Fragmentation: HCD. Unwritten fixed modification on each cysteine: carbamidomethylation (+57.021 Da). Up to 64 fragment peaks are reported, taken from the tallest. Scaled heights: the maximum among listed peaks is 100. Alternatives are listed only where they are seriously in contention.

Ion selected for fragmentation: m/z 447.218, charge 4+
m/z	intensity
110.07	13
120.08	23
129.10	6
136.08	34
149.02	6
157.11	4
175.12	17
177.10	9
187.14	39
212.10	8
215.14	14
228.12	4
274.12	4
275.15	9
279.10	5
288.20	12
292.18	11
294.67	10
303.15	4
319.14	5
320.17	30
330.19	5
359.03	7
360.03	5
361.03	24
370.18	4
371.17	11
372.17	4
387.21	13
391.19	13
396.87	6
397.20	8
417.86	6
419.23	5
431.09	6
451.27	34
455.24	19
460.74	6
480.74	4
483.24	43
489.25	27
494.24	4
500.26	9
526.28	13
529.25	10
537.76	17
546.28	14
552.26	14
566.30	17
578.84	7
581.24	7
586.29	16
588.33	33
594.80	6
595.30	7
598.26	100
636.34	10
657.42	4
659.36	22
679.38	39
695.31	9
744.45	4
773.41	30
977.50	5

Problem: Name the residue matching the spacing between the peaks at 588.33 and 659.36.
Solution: Difference 71.03, in line with alanine (A) (residue mass 71.04).

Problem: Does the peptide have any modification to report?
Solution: Negative.

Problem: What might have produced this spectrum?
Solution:
- RYYDPNGFNAHYLR (prob. 99%)

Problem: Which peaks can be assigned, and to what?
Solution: 110.07 imm H; 120.08 imm F; 136.08 imm Y; 157.11 y1-H2O; 175.12 y1; 212.10 int(PN); 279.10 int(YD); 288.20 y2; 292.18 a2; 294.67 y4++; 303.15 b2-NH3; 319.14 int(NGF); 320.17 b2; 330.19 y5++; 387.21 y6++; 396.87 y10+++; 397.20 y10+++ M+1; 451.27 y3; 455.24 a3; 460.74 y7++; 480.74 y8-NH3++; 483.24 b3; 489.25 y8++; 537.76 y9-NH3++; 546.28 y9++; 581.24 b4-NH3; 586.29 y10-NH3++; 588.33 y4; 594.80 y10++; 595.30 y10++ M+1; 598.26 b4; 659.36 y5; 695.31 b5; 773.41 y6; 977.50 y8

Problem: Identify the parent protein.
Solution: Galactosylceramide sulfotransferase (GAL3ST1, Q99999), residues 202 to 215.

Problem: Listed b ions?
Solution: b2, b3, b4 and b5.

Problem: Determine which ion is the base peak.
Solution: Peak at m/z 598.26, assigned b4: the first 4 residues (RYYD), charge 1+.

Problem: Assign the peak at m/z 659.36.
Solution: m/z 659.36 represents y5, namely the last 5 residues (AHYLR), charge 1+.